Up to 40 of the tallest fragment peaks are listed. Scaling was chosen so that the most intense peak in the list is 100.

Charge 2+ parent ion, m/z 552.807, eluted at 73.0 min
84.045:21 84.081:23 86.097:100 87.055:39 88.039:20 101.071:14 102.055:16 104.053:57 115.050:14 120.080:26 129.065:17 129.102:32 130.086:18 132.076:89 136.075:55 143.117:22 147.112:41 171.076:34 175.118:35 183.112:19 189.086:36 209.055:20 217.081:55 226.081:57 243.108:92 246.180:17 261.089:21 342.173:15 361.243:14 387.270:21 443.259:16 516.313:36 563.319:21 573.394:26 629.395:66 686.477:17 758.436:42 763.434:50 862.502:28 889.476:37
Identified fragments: y_1 (147.11), y_2 (246.18), y_5 (563.32), y_7 (763.43), y_8 (862.50), b_2 (243.11), b_3 (342.17), y_1-18 (129.10), y_1-17 (130.09), b_2-17 (226.08), a_1 (87.06), imm. Q-17 (84.05), imm. K-17 (84.08), imm. L/I (86.10), imm. Q (101.07)
Shortlist:
* NQVSLTCLVK [99%]
Mods: none | Molecular formula: C47H85N13O15S | Bonds covered: 5 of 9 | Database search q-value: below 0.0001 | Precursor neutral mass: 1103.599 Da | Order taken from the database: N1-Q2, S4-L5, T6-L8

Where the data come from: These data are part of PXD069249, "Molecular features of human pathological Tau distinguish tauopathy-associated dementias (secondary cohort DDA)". The biological source of the sample is Homo sapiens. Recorded for this sample: material: brain tissue, Brodmann area 39; extract: sarkosyl-insoluble fraction; clinical group: progressive supranuclear palsy. For digestion, trypsin was used. The instrument in this experiment was Q Exactive HF; ions were fragmented by HCD.